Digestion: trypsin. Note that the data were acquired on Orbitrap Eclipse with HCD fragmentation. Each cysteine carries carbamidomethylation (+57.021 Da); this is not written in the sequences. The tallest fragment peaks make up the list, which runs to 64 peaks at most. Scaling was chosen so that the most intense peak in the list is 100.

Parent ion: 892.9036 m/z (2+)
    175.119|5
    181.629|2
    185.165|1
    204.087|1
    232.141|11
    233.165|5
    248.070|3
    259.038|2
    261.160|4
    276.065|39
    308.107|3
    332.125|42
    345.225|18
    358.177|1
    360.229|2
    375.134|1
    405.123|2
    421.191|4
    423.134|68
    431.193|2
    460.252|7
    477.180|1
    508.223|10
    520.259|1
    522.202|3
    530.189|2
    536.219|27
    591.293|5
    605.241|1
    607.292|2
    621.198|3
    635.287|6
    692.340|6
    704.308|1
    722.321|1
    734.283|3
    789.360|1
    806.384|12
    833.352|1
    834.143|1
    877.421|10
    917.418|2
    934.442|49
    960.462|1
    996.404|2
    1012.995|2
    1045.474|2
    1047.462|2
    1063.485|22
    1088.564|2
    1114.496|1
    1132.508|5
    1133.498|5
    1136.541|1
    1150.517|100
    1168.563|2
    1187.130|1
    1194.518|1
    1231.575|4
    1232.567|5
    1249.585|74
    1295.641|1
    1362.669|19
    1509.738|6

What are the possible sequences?
DCFIVSEGANTMDIGR
Reliability: very strong

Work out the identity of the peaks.
175.119 y1 | 232.141 y2 | 233.165 FI-CO internal | 248.070 a2 | 261.160 FI internal | 276.065 b2 | 308.107 CF internal | 345.225 y3 | 360.229 FIV internal | 405.123 b3-H2O | 421.191 CFI internal | 423.134 b3 | 460.252 y4 | 508.223 a4 | 520.259 CFIV internal | 536.219 b4 | 591.293 y5 | 607.292 a5 | 635.287 b5 | 692.340 y6 | 704.308 b6-H2O | 722.321 b6 | 789.360 y7-NH3 | 806.384 y7 | 833.352 b7-H2O | 877.421 y8 | 917.418 y9-NH3 | 934.442 y9 | 1045.474 y10-H2O | 1063.485 y10 | 1132.508 y11-H2O | 1133.498 y11-NH3 | 1150.517 y11 | 1194.518 b11 | 1231.575 y12-H2O | 1232.567 y12-NH3 | 1249.585 y12 | 1362.669 y13 | 1509.738 y14